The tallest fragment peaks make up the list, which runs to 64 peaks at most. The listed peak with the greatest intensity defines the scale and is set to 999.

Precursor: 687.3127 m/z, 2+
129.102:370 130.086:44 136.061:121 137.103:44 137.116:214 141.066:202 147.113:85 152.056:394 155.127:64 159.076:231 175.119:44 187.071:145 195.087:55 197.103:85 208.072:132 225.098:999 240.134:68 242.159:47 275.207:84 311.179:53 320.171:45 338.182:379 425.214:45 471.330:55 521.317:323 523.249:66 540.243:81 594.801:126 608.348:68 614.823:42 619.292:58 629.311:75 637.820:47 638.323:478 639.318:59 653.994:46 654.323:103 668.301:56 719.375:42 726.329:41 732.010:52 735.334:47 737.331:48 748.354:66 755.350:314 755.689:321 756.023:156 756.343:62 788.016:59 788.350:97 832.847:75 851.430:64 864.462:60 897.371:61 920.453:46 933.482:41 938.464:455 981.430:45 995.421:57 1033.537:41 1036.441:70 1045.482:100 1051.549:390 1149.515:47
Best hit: SHISDQSPLS(+79.97)SK(+8.01)
Estimated confidence: 0.70
Other candidates: SHISDQSPLSS(+79.97)K(+8.01), 0.25
Species: Homo sapiens
Measured neutral mass: 1372.611 Da
Assigned peaks (top candidate):
129.102 370 ?
130.086 44 ?
136.061 121 ?
137.103 44 ?
137.116 214 y1-H2O
141.066 202 ?
147.113 85 ?
152.056 394 ?
155.127 64 y1
159.076 231 ?
175.119 44 ?
187.071 145 ?
195.087 55 ?
197.103 85 a2
208.072 132 ?
225.098 999 b2
240.134 68 ?
242.159 47 y2
275.207 84 ?
311.179 53 y3-H3PO4
320.171 45 b3-H2O
338.182 379 b3
425.214 45 b4
471.330 55 ?
521.317 323 y5-H3PO4
523.249 66 ?
540.243 81 b5
594.801 126 y11-H3PO4++
608.348 68 y6-H3PO4
614.823 42 ?
619.292 58 y5
629.311 75 ?
637.820 47 ?
638.323 478 prec-H3PO4++
639.318 59 ?
653.994 46 ?
654.323 103 ?
668.301 56 b6
719.375 42 ?
726.329 41 ?
732.010 52 ?
735.334 47 ?
737.331 48 b7-H2O
748.354 66 ?
755.350 314 ?
755.689 321 ?
756.023 156 ?
756.343 62 ?
788.016 59 ?
788.350 97 ?
832.847 75 ?
851.430 64 y8-H3PO4
864.462 60 ?
897.371 61 ?
920.453 46 ?
933.482 41 ?
938.464 455 y9-H3PO4
981.430 45 ?
995.421 57 ?
1033.537 41 ?
1036.441 70 y9
1045.482 100 ?
1051.549 390 y10-H3PO4
1149.515 47 y10

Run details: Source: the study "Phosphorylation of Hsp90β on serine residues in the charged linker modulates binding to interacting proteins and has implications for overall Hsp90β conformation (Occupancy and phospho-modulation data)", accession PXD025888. In terms of species, the sample is from Homo sapiens. Measured on Orbitrap Fusion.